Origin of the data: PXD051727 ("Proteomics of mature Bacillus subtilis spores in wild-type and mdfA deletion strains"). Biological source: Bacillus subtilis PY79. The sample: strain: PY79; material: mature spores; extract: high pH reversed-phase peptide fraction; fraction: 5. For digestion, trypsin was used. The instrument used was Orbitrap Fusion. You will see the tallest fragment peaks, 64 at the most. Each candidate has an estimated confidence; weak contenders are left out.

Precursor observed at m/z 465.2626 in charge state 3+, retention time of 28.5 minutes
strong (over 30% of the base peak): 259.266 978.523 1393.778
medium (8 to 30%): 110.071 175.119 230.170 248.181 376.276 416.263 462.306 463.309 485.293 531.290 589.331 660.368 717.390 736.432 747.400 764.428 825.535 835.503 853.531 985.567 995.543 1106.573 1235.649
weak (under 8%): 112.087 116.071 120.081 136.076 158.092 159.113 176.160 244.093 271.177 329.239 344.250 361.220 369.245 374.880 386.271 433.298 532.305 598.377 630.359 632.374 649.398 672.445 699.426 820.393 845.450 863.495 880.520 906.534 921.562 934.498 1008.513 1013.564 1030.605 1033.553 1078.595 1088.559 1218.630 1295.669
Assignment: [TMT6plex]-RYGASVDQIR (prob. 0.99)
Chemical formula: C57[13C]4H101N18[15N]O18
Intensity explained: 48%
Backbone bonds with an ion: 8 of 9
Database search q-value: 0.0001
Species: Bacillus subtilis
Fragment assignments:
mz,ion
175.119,y1
416.263,y3
531.290,y4
630.359,y5
717.390,y6
845.450,y8
1008.513,y9
386.271,b1
764.428,b5
863.495,b6
978.523,b7
1106.573,b8
158.092,y1-NH3
271.177,y2-NH3
532.305,b2-NH3
589.331,b3-NH3
660.368,b4-NH3
747.400,b5-NH3
736.432,a5
835.503,a6
1393.778,parent
112.087,R-NH3 immonium
136.076,Y immonium
230.170,whole tag